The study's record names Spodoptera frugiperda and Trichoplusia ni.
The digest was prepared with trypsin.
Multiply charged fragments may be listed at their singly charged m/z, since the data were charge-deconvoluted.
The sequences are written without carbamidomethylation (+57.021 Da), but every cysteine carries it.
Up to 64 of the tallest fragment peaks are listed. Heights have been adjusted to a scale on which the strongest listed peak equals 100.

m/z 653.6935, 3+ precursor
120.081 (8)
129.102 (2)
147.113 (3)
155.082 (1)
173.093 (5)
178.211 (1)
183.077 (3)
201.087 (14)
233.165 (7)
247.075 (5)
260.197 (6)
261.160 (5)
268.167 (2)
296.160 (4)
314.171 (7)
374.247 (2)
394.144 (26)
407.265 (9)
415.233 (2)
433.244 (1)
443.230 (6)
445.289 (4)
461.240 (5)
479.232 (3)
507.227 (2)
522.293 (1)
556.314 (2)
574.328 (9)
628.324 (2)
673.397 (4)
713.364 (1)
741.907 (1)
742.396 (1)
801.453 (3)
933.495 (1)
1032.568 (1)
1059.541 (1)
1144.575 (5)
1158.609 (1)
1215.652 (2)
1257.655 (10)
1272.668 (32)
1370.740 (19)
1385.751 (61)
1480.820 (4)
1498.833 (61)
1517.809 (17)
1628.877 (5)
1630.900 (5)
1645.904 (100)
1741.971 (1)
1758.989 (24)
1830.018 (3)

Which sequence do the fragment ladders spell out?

The precursor sits at m/z 653.6935 with charge 3+, so the neutral mass is 1958.059 Da.

y-ion series, C-terminus onward, starting at 19.018 (water plus a proton):
y1 147.113: +128.095 = K
y3 374.247: +227.134 = a gap that fits A + R, or L/I + N, or Q + V (order open)
y4 445.289: +71.042 = A
y6 673.397: +228.108 = a gap that fits D + L/I, or E + V, or M + P (order open)
y7 801.453: +128.056 = Q
y9 1059.541: +258.088 = a gap consistent with E + E
y10 1215.652: +156.111 = R
y11 1272.668: +57.016 = G
y13 1498.833: +226.165 = a gap consistent with L/I + L/I
y14 1645.904: +147.071 = F
y15 1758.989: +113.085 = L/I
y16 1830.018: +71.029 = A
Remainder from the last y ion to MH+: 129.05 = E

b series (read from the N-terminus; start 1.007, a proton):
b2 201.087: +200.080 = a gap that fits A + E (order open)
b3 314.171: +113.084 = L/I
b4 461.240: +147.069 = F
b5 574.328: +113.088 = L/I
b(n) 1158.609: +584.281 = a gap (residues unknown)
b(n) 1385.751: +227.142 = a gap that fits A + R, or L/I + N, or Q + V (order open)

Across the two ladders, b 574.328 to the complement of y 1272.668: 113.08 = L/I
Across the two ladders, b 1385.751 to the complement of y 673.397: 99.07 = V
Across the two ladders, b 1385.751 to the complement of y 445.289: 129.03 = E

So far the sequence reads EALFLLGR[258.088 Da]QVEA[227.134 Da]K, with masses in place of the unread parts. Read L as L or I.

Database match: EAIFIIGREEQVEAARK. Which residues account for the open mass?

Gap 258.088 -> EE (258.085)
Gap 227.134 -> AR (227.138)
Calculated mass 1958.059 Da; observed 1958.059 Da.

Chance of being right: 99%
Ions assigned:
147.113  y1
374.247  y3
445.289  y4
673.397  y6
801.453  y7
1059.541  y9
1215.652  y10
1272.668  y11
1498.833  y13
1645.904  y14
1758.989  y15
1830.018  y16
201.087  b2
314.171  b3
461.240  b4
574.328  b5
1158.609  b10
1385.751  b12
129.102  y1-H2O
628.324  y11-NH3²⁺
1480.820  y13-H2O
1628.877  y14-NH3
1741.971  y15-NH3
183.077  b2-H2O
296.160  b3-H2O
443.230  b4-H2O
556.314  b5-H2O
173.093  a2
433.244  a4
233.165  int IF-CO
261.160  int IF
120.081  imm F